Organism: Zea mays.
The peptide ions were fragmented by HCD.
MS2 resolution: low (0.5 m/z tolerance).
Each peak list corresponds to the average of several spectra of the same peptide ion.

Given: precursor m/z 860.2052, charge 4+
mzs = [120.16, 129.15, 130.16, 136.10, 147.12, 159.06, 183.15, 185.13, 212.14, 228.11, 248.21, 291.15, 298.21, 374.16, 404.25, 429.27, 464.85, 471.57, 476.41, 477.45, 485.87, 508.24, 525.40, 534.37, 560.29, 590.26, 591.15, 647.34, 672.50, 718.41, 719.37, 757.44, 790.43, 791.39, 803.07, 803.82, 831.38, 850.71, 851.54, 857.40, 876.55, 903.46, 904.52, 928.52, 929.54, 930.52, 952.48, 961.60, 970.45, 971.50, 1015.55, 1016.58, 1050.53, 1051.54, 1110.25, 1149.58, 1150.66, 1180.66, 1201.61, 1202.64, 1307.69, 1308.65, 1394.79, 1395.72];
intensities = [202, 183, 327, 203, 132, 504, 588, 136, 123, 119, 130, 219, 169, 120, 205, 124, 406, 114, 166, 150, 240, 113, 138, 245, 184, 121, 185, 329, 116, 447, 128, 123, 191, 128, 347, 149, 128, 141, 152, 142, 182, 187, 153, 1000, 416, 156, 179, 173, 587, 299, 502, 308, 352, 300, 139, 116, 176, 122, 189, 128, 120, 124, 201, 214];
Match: HKVESEFLPLYSTYGIGLTTWSPLASGVLSGK (0.99)
PTMs: none
Intensity explained: 63%
Bonds covered: 18 of 31
Stretches of unproven order: H1-V3, E4-F7, S12-G15, I16-G17, L18-T20, G27-V28, S30-G31
Assignments: 120.16 imm. F, 129.15 y1-H2O, 136.10 imm. Y, 147.12 y1, 159.06 imm. W, 183.15 b3^2, 291.15 y3, 404.25 y4, 429.27 b7^2, 464.85 y10^2, 485.87 b8^2, 508.24 y11^2, 534.37 b9^2, 560.29 y6, 647.34 y7, 672.50 b11^2, 718.41 y8, 719.37 y8+i, 831.38 y9, 857.40 b7, 876.55 b15^2, 928.52 y10, 929.54 y10+i, 952.48 b8-H2O or b17-H2O^2, 961.60 b17^2, 970.45 b8, 971.50 b8+i, 1015.55 y11, 1016.58 y11+i, 1110.25 b20-H2O^2, 1180.66 b10, 1201.61 y12, 1202.64 y12+i